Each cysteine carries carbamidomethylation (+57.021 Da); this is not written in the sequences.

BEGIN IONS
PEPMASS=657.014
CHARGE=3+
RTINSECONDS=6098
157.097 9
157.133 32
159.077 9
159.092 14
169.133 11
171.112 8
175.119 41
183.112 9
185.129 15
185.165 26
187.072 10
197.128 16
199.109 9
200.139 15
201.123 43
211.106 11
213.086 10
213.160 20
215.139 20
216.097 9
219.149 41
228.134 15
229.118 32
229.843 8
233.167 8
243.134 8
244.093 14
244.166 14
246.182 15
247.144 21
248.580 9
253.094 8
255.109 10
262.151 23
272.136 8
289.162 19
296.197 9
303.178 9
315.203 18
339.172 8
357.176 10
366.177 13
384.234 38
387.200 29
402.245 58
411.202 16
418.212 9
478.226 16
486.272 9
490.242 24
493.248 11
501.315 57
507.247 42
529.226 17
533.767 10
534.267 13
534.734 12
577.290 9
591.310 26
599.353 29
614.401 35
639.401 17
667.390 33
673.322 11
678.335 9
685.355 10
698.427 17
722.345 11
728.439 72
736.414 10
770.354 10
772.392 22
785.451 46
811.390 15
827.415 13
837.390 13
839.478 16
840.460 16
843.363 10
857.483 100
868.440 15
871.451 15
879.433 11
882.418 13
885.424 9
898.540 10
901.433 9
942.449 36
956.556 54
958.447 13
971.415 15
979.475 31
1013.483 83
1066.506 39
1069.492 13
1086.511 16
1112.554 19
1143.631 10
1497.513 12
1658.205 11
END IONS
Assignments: y(7) 857.48, b(9) 1013.48, y(6) 728.44, y(3) 402.25, y(4) 501.32, y(8) 956.56, internal VE-CO 201.12, b(9)^2 507.25, y(1) 175.12, b(3) 384.23, b(8) 942.45, y(5) 614.40, b(6) 667.39, internal VE 229.12, internal LV-CO 185.17, internal LV 213.16, b(10) 1112.55, y(2) 289.16, y(7)-NH3 840.46, y(7)-H2O 839.48, a(2) 200.14, b(2) 228.13, y(15)^2 871.45, internal EN 244.09, b(7) 827.42, b(2)-NH3 211.11, internal ENL 357.18, internal N(deam)A 187.07, internal N(deam)A-CO 159.08, internal EN-CO 216.10, y(2)-NH3 272.14, internal AV 171.11
Peptide: VQRPSVCN(deam)AVENLVINR (prob. 99%)
PTMs: deamidation on N8; Theoretical neutral mass: 1968.0211 Da; Share of listed intensity explained: 49%; Cleavages seen: 13 of 16; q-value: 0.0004; Protein: Gamma-glutamyl phosphate reductase (proA, O67166); Protein's organism: Aquifex aeolicus; Measured neutral mass: 1968.020 Da; Order not shown by the fragments: V1-Q2, P4-V6

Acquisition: Sampled organism(s): Aquifex aeolicus. Experimental condition: strain: VF5; material: cells; medium: SME mineral medium with thiosulfate under H2/CO2; time: late exponential phase; extract: total protein extract (5% SDS), S-Trap digestion. Enzymatic digestion was performed using trypsin. Note that the data were acquired on Q Exactive with HCD fragmentation.